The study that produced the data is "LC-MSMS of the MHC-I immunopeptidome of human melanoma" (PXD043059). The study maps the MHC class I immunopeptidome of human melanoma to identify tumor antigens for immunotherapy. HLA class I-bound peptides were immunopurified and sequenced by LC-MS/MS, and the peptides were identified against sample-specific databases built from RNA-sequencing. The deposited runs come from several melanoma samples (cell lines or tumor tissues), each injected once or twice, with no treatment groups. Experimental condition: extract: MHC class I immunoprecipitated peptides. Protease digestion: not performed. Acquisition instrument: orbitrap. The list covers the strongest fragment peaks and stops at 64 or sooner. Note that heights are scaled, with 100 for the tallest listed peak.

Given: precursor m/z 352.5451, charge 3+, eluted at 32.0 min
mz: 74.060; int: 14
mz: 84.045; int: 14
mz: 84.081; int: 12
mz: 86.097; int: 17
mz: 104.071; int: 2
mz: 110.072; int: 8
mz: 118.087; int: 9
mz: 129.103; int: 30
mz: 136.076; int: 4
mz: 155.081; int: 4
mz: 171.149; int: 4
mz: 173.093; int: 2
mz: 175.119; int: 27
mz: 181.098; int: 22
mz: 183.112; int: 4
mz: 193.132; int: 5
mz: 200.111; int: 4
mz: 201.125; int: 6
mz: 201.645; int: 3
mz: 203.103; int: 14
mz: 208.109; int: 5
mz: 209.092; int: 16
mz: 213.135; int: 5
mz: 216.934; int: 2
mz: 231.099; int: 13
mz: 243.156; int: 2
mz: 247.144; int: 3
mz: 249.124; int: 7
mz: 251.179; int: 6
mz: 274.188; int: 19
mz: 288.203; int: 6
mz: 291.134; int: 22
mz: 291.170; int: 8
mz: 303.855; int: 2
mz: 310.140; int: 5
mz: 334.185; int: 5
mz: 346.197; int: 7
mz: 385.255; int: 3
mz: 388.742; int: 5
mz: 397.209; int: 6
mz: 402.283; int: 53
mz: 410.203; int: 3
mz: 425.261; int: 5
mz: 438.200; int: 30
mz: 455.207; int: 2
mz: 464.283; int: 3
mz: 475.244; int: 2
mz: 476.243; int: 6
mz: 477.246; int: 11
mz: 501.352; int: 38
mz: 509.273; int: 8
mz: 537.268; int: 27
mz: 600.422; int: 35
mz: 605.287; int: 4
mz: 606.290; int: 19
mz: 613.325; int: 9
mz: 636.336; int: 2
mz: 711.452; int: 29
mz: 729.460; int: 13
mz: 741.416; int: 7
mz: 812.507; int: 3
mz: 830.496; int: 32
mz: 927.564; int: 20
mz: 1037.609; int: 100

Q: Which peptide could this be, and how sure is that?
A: QPTEVVKVR 99%

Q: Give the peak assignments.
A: y3+ 402.283, y4+ 501.352, y5+ 600.422, b4-H2O+ 438.200, y6-H2O+ 711.452, b5-H2O+ 537.268, y1+ 175.119, y8+ 927.564, y2+ 274.188, b2-NH3+ 209.092, Imm-E-H2O 84.045, Imm-T 74.060, TE-CO internal 203.103, TE internal 231.099, y6+ 729.460, Imm-K-NH3 84.081, y4++ 251.179, b2-H2O+ 208.109, b3-NH3+ 310.140, y3-NH3++ 193.132, y8++ 464.283, y3-NH3+ 385.255, y3++ 201.645, y7-H2O+ 812.507, b6-H2O+ 636.336

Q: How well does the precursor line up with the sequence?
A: The m/z calculates to 352.5451, so the error is 0.0 ppm.

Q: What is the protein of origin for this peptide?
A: Mitochondrial brown fat uncoupling protein 1 (UCP1, P25874), residues 132 to 140.

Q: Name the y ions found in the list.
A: y1, y2, y3, y4, y5, y6 and y8.

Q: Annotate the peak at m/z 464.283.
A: The peak at m/z 464.283 belongs to y8++, i.e. the last 8 residues (PTEVVKVR), charge 2+.